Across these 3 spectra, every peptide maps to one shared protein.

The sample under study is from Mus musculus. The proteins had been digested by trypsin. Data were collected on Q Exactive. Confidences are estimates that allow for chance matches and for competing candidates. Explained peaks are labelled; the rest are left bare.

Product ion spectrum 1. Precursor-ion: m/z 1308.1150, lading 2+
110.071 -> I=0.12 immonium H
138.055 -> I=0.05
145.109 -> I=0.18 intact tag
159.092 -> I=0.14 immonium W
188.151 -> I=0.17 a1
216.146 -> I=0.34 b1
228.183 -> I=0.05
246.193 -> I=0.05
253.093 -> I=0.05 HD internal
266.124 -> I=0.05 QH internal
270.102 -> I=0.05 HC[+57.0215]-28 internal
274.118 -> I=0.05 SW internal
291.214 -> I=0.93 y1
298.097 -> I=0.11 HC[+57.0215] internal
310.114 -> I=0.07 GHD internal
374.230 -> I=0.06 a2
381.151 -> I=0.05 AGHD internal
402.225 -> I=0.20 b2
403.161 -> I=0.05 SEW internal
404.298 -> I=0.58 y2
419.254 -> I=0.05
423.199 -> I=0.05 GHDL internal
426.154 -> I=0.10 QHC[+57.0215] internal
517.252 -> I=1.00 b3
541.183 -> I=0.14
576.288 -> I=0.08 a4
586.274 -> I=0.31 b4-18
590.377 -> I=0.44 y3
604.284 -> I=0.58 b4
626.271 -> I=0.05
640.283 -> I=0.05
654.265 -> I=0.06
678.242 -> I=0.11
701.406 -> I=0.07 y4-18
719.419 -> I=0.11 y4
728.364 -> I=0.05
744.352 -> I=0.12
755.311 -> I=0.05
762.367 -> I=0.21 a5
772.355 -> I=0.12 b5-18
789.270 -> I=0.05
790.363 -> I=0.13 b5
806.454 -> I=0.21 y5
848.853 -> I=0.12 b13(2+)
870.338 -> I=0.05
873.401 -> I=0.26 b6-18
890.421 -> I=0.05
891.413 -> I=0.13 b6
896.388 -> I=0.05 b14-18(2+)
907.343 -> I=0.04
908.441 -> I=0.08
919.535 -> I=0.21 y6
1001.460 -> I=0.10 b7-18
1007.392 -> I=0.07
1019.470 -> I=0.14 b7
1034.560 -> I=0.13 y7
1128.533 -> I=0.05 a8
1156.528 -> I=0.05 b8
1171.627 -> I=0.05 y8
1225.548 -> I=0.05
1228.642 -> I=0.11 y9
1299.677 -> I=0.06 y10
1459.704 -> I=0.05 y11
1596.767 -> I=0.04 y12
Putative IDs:
  [+144.1021]-AWDSWTQHC[+57.0215]AGHDLSEWLK[+144.1021], 99%

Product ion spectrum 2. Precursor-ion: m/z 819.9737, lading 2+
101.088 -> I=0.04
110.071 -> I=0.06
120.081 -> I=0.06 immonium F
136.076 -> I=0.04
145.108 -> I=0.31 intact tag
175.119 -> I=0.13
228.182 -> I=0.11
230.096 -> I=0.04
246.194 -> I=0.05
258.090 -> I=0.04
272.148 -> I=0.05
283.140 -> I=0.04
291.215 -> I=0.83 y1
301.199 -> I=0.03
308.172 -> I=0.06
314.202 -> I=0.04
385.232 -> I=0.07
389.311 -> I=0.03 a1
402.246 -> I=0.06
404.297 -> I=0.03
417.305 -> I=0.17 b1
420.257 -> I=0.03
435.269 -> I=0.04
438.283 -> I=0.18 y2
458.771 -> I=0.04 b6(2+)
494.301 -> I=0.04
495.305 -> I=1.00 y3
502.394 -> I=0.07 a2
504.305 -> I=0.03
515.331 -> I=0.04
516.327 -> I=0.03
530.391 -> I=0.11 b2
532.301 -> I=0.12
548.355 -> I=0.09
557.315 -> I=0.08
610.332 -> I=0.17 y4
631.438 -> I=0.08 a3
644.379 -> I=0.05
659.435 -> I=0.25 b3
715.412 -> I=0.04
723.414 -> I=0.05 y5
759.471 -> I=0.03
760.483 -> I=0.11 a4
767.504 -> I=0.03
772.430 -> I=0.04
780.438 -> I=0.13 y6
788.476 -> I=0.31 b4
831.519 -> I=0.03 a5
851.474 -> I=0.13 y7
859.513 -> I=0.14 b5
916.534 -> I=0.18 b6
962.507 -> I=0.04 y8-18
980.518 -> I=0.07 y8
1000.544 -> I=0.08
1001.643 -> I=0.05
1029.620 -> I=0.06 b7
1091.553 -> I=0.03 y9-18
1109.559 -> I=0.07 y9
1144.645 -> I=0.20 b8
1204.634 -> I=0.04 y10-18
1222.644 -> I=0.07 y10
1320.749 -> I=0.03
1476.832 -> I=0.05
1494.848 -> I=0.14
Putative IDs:
  [+144.1021]-K[+144.1021]LEEAGLDGFK[+144.1021], 99%

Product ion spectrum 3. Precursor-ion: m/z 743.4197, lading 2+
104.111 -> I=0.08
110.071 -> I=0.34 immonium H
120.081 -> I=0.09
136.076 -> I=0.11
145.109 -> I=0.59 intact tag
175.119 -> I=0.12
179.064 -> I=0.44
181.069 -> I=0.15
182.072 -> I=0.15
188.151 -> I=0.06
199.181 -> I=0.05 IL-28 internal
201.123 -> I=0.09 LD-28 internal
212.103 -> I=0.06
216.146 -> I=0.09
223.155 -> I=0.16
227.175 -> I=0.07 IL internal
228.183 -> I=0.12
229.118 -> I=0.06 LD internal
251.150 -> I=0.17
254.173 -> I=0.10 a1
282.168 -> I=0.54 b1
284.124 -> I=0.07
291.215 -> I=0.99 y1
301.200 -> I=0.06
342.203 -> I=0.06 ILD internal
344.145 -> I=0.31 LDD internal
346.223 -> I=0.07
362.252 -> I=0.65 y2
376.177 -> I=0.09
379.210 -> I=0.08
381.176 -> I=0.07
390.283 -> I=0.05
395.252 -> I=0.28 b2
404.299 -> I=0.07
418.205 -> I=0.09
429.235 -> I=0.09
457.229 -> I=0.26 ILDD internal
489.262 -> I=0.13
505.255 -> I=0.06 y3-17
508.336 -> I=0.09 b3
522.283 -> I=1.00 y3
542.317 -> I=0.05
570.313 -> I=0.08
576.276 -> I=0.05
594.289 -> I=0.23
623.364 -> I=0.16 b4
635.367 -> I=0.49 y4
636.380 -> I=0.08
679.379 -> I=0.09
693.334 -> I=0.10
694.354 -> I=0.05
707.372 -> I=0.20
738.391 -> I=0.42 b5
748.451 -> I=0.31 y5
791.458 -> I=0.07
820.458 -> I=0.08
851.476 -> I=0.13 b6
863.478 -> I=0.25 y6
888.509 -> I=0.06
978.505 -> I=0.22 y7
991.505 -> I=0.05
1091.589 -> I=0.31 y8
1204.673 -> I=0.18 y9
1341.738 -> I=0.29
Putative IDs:
  [+144.1021]-HILDDIIC[+57.0215]AK[+144.1021], 99%

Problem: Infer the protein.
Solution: Sperm acrosome-associated protein 5 (Spaca5, A2AE20).

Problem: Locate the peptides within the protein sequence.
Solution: KLEEAGLDGFK (32-42), HILDDIICAK (107-116), AWDSWTQHCAGHDLSEWLK (127-145).

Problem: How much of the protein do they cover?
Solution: The covered part amounts to 40 of 160 residues (25%).